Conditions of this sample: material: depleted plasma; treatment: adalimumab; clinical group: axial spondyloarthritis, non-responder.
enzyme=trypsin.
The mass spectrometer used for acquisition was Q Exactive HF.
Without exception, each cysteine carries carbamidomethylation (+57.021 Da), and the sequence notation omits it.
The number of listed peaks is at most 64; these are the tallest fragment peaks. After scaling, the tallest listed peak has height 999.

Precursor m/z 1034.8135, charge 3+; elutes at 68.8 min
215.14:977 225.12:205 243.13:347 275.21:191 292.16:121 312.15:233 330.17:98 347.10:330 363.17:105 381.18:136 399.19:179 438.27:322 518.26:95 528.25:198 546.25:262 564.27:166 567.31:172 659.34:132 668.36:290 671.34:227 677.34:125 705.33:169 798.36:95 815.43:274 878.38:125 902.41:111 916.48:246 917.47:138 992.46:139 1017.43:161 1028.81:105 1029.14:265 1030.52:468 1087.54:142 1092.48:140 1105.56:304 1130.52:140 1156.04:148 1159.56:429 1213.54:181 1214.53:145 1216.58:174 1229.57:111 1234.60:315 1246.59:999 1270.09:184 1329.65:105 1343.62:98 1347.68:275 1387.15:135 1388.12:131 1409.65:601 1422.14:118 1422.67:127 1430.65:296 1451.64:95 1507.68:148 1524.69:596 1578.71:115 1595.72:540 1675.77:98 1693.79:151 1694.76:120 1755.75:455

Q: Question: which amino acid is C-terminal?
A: K (lysine).

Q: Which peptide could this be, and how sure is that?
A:
- ELSSFIDKGQELCADYSENTFTEYKK 99%

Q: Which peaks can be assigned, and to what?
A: 215.14 [a2], 225.12 [b2-H2O], 243.13 [b2], 275.21 [y2], 292.16 [int YK], 312.15 [b3-H2O], 330.17 [b3], 347.10 [int CAD], 363.17 [int NTF], 399.19 [b4-H2O], 438.27 [y3], 546.25 [b5-H2O], 564.27 [b5], 567.31 [y4], 659.34 [b6-H2O], 668.36 [y5], 677.34 [b6], 705.33 [y11 2+], 798.36 [y13 2+], 815.43 [y6], 878.38 [y14 2+], 916.48 [y7], 1028.81 [precursor-H2O 3+], 1029.14 [precursor-NH3 3+], 1030.52 [y8], 1087.54 [b10-H2O], 1105.56 [b10], 1159.56 [y9], 1213.54 [y20 2+], 1216.58 [b11-H2O], 1229.57 [y10-NH3], 1234.60 [b11], 1246.59 [y10], 1270.09 [y21 2+], 1343.62 [y22 2+], 1347.68 [b12], 1387.15 [y23 2+], 1409.65 [y11], 1422.14 [y24-NH3 2+], 1430.65 [y24 2+], 1524.69 [y12], 1578.71 [y13-NH3], 1595.72 [y13], 1675.77 [b15-H2O], 1755.75 [y14]